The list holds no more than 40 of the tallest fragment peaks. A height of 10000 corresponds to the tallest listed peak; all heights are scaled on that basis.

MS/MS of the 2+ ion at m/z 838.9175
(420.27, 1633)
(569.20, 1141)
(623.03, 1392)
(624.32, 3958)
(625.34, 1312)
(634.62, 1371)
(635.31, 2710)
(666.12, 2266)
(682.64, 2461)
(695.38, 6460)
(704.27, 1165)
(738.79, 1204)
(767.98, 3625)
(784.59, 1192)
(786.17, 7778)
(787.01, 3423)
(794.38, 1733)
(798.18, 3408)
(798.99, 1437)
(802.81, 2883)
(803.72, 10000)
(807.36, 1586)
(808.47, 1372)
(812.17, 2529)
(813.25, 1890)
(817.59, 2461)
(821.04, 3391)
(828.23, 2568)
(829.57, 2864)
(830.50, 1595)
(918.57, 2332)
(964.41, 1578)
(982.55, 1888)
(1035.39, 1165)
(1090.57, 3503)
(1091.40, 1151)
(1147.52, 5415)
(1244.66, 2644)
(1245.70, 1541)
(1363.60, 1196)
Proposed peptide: EAISEGPQAVAGFSSAR 99%
Modifications: none
Intensity explained: 31%
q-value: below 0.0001
Precursor neutral mass: 1675.820 Da
Fragment annotation: 420.27 [y4+] | 569.20 [b6-H2O+] | 624.32 [y6+] | 625.34 [y6+ isotope] | 695.38 [y7+] | 738.79 [y15++] | 794.38 [y8+ or b8-H2O+] | 964.41 [b10-H2O+] | 982.55 [b10+] | 1090.57 [y11+] | 1091.40 [y11+ isotope] | 1147.52 [y12+] | 1363.60 [y14+]

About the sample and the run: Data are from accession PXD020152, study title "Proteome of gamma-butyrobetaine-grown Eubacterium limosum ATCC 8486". The origin of the sample is Eubacterium limosum. Recorded for this sample: strain: ATCC 8486; genome: CP019962.1; material: cells; treatment: gamma-butyrobetaine as growth substrate; dose: 50 mM; medium: defined anaerobic low salt medium. The digestion used trypsin. Instrument: Orbitrap Fusion. Fragment masses are of low resolution, good to about 0.5 m/z.